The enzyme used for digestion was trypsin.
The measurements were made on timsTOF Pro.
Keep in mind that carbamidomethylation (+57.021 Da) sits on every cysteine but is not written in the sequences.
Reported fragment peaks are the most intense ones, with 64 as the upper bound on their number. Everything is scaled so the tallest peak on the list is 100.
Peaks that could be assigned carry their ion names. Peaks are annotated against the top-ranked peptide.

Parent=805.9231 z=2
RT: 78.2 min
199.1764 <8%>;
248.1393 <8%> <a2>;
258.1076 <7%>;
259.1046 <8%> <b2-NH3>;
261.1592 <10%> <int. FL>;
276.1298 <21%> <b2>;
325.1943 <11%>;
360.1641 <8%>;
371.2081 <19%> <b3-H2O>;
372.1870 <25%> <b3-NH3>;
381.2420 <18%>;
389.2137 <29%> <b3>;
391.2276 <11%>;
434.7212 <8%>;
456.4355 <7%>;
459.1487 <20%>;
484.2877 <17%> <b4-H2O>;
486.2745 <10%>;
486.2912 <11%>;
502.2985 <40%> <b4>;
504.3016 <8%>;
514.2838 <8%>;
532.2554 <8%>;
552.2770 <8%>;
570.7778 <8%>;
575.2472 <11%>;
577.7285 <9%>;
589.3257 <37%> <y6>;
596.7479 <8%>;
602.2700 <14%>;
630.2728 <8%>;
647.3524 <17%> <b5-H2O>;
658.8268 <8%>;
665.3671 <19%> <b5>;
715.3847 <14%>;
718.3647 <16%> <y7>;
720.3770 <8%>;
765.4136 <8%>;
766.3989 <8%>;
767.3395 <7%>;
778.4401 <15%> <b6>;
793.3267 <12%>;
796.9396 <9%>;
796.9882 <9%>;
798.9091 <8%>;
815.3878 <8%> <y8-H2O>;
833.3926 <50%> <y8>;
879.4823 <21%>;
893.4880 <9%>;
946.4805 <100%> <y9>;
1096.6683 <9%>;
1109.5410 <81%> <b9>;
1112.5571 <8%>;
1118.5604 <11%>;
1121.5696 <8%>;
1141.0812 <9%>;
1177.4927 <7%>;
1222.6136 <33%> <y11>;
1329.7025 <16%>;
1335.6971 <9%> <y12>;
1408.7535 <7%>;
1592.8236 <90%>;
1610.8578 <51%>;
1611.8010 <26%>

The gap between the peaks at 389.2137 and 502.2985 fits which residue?
Observed 113.0848, residue mass 113.0841, matched to leucine or isoleucine (L/I).

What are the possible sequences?
QFLLYLDESNALGK [confident, 99%]

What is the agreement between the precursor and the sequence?
The m/z should be 805.9249 in theory, so the error is -2.2 ppm.

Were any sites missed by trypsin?
No missed cleavages.

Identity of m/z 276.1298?
The peak at m/z 276.1298 comes from b2, that is, the first 2 residues (QF), charge 1+.